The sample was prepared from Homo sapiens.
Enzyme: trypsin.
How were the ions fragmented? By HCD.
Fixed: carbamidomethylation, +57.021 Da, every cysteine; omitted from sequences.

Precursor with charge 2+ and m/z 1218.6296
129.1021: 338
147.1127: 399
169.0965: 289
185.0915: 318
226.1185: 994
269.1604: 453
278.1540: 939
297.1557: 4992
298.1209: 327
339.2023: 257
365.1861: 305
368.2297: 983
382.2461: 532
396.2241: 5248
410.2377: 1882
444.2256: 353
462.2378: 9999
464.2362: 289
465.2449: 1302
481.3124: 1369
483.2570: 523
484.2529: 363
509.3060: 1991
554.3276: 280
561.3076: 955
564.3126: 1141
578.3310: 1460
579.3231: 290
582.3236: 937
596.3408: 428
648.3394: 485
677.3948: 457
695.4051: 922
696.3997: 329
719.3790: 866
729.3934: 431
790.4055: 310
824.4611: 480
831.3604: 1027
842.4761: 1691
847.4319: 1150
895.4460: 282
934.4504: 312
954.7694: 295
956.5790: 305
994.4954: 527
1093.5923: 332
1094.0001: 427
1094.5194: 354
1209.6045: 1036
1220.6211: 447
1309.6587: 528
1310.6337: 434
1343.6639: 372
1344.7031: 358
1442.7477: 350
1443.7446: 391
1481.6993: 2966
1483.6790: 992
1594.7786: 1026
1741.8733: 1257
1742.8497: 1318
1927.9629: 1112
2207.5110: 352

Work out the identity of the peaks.
| m/z | ion |
|---|---|
| 147.11 | y1 |
| 278.15 | y2 |
| 365.19 | y3 |
| 462.24 | y4 |
| 561.31 | y5 |
| 648.34 | y6 |
| 719.38 | y7 |
| 790.41 | y8 |
| 847.43 | y9 |
| 994.50 | y10 |
| 1093.59 | y11 |
| 1309.66 | y13 |
| 1481.70 | y15 |
| 1594.78 | y16 |
| 1741.87 | y17 |
| 1927.96 | y19 |
| 339.20 | b4 |
| 410.24 | b5 |
| 509.31 | b6 |
| 596.34 | b7 |
| 695.41 | b8 |
| 842.48 | b9 |
| 1343.66 | b14 |
| 1442.75 | b15 |
| 129.10 | y1-18 |
| 444.23 | y4-18 |
| 578.33 | b7-18 |
| 677.39 | b8-18 |
| 824.46 | b9-18 |
| 382.25 | a5 |
| 481.31 | a6 |
| 1209.60 | prec-18^2 |
| 169.10 | internal PA |
| 185.09 | internal PS |
| 226.12 | internal PAG |
| 297.16 | internal PAGA |
| 396.22 | internal PAGAV |
| 483.26 | internal PAGAVS |
| 1443.74 | b15 13C |

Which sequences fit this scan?
IPAGAVSVFLGDTDVFGAASVPSMK - secure, 99%

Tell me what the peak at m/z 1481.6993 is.
What appears at m/z 1481.6993 is y15, namely the last 15 residues (GDTDVFGAASVPSMK), charge 1+.

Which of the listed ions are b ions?
b4, b5, b6, b7, b8, b9, b14 and b15.

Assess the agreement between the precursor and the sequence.
Computed m/z 1218.6276, giving +1.6 ppm error.

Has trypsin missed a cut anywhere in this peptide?
None.